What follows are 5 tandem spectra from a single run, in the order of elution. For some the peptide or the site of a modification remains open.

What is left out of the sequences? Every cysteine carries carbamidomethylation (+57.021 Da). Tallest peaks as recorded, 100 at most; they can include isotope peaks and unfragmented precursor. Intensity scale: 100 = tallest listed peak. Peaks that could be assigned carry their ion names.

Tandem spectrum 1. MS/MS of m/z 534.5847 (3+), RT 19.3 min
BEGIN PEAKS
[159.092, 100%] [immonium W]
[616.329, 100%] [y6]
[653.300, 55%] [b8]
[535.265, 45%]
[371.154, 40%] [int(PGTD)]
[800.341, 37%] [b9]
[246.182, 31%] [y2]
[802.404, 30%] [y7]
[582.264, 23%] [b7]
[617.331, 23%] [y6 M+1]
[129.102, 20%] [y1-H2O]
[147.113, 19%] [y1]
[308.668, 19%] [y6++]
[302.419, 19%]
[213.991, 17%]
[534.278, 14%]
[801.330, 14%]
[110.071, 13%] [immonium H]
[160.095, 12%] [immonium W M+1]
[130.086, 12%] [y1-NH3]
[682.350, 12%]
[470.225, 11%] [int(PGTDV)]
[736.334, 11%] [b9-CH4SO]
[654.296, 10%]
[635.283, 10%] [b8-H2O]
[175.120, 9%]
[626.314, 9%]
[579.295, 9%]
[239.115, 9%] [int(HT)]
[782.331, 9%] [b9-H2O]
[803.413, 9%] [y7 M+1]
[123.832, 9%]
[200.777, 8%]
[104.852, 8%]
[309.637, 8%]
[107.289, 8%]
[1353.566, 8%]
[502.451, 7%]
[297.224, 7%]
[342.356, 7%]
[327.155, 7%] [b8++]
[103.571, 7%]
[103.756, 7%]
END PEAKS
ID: AGHTSGAAM[Oxidation]WPGTDVK (0.90)
Formula: C68H104N20O23S | Bonds covered: 6 of 15 | Measured neutral mass: 1600.732 Da

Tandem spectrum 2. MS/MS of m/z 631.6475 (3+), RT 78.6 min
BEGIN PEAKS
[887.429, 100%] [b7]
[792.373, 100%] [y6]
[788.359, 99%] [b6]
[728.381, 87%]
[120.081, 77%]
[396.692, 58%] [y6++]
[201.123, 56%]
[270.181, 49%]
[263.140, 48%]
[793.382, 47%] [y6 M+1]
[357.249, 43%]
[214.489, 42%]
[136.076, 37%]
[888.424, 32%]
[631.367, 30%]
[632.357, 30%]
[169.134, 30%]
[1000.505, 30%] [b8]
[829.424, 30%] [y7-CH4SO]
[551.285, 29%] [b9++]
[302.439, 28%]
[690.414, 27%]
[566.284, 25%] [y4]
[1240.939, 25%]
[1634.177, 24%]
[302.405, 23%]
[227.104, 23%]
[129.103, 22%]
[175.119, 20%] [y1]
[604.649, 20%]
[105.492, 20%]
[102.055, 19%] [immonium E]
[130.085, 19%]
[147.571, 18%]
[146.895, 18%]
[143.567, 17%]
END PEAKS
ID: MREIEEVLTPEMLM[Oxidation]R (0.50) or MREIEEVLTPEM[Oxidation]LMR (0.40)
Measured neutral mass: 1891.921 Da

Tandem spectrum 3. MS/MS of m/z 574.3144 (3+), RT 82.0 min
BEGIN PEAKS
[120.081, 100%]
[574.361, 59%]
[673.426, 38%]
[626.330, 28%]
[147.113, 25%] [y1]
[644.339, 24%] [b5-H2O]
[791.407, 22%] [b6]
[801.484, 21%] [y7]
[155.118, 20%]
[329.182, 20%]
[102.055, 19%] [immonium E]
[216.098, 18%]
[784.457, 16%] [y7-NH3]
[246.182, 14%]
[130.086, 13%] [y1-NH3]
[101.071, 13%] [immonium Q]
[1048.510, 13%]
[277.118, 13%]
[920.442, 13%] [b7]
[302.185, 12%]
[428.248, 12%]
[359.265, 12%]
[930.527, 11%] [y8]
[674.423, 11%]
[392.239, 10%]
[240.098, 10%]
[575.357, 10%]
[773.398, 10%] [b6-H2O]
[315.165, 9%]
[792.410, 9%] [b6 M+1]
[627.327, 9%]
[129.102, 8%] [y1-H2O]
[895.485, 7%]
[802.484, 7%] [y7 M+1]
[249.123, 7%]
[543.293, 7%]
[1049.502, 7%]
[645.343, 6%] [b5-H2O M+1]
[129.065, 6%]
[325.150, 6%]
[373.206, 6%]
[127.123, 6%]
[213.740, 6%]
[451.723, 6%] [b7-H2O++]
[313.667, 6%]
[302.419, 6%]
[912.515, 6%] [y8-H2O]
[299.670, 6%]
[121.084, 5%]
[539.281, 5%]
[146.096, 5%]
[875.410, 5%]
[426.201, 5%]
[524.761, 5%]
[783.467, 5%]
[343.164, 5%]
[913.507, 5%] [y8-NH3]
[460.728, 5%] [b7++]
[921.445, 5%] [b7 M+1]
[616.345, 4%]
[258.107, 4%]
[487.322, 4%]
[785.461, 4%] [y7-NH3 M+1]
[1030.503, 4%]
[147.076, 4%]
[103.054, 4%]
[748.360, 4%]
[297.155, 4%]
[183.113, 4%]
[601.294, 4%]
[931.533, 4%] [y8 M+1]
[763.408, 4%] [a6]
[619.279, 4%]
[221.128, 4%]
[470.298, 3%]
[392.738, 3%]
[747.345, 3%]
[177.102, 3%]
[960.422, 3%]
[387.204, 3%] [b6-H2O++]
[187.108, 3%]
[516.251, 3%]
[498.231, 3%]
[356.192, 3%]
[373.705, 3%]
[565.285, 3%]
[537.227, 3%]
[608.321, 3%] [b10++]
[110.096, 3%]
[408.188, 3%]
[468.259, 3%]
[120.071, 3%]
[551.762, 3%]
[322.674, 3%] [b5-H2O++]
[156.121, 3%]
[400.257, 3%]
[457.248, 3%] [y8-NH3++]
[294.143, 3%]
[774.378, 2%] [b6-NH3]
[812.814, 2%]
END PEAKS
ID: NKKYQEEVPVYVPK (0.85)
Formula: C80H125N19O23 | Bonds covered: 4 of 13 | Measured neutral mass: 1719.921 Da

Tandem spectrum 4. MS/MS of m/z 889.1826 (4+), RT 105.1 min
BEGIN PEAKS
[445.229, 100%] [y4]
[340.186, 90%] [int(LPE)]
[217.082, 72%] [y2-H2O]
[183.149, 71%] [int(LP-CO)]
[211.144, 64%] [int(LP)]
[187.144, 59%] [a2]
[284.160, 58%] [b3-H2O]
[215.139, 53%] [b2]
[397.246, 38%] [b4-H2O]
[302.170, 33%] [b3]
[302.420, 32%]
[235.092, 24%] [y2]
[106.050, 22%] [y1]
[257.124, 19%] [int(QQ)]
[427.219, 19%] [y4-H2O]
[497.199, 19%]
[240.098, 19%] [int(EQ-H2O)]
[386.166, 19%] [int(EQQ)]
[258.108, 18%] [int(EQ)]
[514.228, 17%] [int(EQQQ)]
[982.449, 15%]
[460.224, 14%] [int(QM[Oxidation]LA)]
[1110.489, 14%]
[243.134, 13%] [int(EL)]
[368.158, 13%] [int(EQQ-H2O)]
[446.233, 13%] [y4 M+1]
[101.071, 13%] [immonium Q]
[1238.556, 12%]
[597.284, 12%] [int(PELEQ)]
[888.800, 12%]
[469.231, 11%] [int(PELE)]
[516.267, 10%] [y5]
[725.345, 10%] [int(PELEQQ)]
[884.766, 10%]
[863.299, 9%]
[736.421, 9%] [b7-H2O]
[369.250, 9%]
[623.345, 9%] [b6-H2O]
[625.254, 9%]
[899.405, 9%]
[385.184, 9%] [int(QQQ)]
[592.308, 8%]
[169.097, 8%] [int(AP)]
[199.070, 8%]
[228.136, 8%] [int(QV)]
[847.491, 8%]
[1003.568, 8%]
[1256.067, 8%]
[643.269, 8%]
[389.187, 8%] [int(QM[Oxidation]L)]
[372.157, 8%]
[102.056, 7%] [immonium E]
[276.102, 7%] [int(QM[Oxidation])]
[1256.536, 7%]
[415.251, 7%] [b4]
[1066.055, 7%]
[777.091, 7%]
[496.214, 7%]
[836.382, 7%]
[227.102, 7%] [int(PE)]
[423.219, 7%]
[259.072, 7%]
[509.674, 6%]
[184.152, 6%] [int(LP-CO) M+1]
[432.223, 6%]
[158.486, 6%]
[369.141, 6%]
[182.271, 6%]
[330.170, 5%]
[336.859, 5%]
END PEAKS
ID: TLSLPELEQQQEQQQEQQQEQVQM[Oxidation]LAPLES (0.60)
Measured neutral mass: 3552.701 Da

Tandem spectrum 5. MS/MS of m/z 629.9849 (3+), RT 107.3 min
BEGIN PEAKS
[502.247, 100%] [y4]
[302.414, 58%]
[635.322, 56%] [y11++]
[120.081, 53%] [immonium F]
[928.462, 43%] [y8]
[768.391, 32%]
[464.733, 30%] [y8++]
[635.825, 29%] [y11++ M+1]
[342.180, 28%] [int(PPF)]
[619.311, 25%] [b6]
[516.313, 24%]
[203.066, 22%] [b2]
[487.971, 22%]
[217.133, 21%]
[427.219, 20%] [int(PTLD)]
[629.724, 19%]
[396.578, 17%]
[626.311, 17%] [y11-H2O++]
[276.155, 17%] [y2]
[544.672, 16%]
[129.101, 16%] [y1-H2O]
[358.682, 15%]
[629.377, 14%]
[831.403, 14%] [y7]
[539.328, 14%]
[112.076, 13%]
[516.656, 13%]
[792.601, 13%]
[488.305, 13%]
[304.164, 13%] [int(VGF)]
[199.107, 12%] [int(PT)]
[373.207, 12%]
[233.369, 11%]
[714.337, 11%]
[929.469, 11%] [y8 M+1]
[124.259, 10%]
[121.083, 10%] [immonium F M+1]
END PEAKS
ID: SDVGFLPPFPTLDPEEK (0.90)
Formula: C88H130N18O28 | Bonds covered: 6 of 16 | Measured neutral mass: 1886.933 Da

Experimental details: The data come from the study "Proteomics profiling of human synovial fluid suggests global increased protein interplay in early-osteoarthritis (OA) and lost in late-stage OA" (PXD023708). The sample comes from Homo sapiens. Sample conditions: material: synovial fluid; clinical group: knee osteoarthritis. Digested with trypsin. Mass spectrometer Q Exactive HF-X, fragmentation HCD.